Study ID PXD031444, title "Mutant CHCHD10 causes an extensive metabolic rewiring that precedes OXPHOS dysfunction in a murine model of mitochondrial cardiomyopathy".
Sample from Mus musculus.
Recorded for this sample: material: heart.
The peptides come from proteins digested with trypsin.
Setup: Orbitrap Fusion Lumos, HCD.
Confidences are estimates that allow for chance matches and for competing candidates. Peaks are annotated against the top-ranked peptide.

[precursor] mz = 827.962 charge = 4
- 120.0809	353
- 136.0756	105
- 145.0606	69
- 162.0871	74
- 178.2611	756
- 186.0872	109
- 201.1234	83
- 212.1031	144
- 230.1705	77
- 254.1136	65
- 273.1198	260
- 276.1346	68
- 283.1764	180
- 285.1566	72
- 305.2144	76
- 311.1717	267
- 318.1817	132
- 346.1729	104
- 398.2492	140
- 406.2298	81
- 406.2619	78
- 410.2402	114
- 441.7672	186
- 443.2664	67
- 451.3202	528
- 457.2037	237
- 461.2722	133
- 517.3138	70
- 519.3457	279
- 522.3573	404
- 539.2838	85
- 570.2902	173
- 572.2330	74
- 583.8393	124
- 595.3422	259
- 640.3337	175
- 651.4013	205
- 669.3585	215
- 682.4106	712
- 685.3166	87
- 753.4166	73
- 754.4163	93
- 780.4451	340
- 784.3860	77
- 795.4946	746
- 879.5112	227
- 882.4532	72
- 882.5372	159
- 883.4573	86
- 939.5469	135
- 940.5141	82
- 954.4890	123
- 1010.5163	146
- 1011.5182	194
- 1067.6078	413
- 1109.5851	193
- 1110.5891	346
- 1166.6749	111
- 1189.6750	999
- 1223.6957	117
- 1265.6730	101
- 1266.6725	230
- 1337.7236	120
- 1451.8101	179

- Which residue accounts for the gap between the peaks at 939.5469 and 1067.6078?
  They sit 128.0609 apart, and that matches glutamine (Q) (residue mass 128.0586).

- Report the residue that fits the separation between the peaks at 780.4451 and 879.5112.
  A difference of 99.0661 is observed; it matches valine (V), residue mass 99.0684.

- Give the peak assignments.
  imm Y at 136.0756; internal SG at 145.0606; internal GQ at 186.0872; internal IS at 201.1234; internal PGG at 212.1031; internal SGQ at 273.1198; internal GQV at 285.1566; intact tag at 305.2144; internal VPGG at 311.1717; b1 at 406.2619; internal PGGVV at 410.2402; y1 at 451.3202; internal PSSGQ at 457.2037; b2 at 519.3457; y2 at 522.3573; internal PGGVVE at 539.2838; internal PSSGQL at 570.2902; y9^2 at 595.3422; y3 at 651.4013; b3 at 682.4106; y4 at 780.4451; b4 at 795.4946; y5 at 879.5112; b6 at 939.5469; b7 at 1067.6078; b8 at 1166.6749; y9 at 1189.6750; b9 at 1223.6957; b11 at 1451.8101

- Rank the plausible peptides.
  [TMTpro]-TIYISGQVGLDPSSGQLVPGGVVEEAK[TMTpro]
Certainty: 0.99
Competing matches: none in contention

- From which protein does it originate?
  2-iminobutanoate/2-iminopropanoate deaminase (Rida, P52760), residues 30 to 56.

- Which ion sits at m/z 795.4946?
  m/z 795.4946 corresponds to b4, i.e. the first 4 residues (TIYI), charge 1+.

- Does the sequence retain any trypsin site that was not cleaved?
  None present.